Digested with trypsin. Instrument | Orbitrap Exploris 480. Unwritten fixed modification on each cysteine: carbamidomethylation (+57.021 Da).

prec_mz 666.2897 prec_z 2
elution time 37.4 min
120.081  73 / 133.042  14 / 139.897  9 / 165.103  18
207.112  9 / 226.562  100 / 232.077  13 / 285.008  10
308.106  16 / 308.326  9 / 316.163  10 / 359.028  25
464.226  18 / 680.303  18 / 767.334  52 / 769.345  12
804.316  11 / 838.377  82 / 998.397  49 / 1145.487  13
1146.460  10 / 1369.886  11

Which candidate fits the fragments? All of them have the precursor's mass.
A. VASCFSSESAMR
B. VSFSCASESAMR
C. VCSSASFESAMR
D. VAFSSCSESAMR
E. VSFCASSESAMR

E, i.e. VSFCASSESAMR. Count the b and y ions that match: 3 for A, 4 for B, 1 for C, 2 for D and 6 for E.

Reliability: 99%
Matched peaks: 838.377 (y8), 120.081 (imm. F), 767.334 (y7), 998.397 (y9), 680.303 (y6), 464.226 (y4), 308.106 (internal FC), 133.042 (imm. C(cam)), 1145.487 (y10), 232.077 (internal CA), 316.163 (b3-H2O)